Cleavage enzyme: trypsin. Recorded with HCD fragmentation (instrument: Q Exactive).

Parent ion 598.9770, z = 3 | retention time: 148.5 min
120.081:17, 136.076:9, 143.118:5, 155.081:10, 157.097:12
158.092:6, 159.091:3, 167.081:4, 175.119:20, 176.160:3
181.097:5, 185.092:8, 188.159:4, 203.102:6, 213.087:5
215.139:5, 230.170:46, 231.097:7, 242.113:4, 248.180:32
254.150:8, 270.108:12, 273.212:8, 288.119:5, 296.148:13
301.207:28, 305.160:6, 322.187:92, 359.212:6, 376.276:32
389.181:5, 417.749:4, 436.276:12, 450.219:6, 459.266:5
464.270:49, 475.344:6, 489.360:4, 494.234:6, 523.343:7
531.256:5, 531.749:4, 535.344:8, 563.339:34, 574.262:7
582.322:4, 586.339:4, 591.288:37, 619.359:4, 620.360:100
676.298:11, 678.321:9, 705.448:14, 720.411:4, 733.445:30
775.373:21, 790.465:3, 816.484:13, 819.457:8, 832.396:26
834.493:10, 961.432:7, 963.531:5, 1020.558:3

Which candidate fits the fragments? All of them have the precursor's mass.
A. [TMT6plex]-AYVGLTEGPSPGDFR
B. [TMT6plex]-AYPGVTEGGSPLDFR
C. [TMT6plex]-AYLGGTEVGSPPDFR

The peptide is [TMT6plex]-AYVGLTEGPSPGDFR (A). How many b and y ions does each candidate match? 18 for A, 4 for B and 6 for C.

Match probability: 99%
Ions assigned: 120.081 (imm F), 136.076 (imm Y), 155.081 (internal GP), 157.097 (internal VG), 158.092 (y1-NH3), 167.081 (internal PS-H2O), 175.119 (y1), 185.092 (internal PS), 203.102 (internal TE-CO), 213.087 (internal TE-H2O), 215.139 (internal LT), 230.170 (whole tag), 231.097 (internal TE), 242.113 (internal GPS), 270.108 (internal PGD), 273.212 (a1), 288.119 (internal TEG), 296.148 (y5++), 301.207 (b1), 305.160 (y2-NH3), 322.187 (y2), 436.276 (a2), 464.270 (b2), 494.234 (y4), 531.749 (y10++), 535.344 (a3), 563.339 (b3), 574.262 (y5-NH3), 591.288 (y5), 620.360 (b4), 678.321 (y6), 705.448 (a5), 733.445 (b5), 775.373 (y7), 816.484 (b6-H2O), 832.396 (y8), 834.493 (b6), 961.432 (y9), 963.531 (b7), 1020.558 (b8)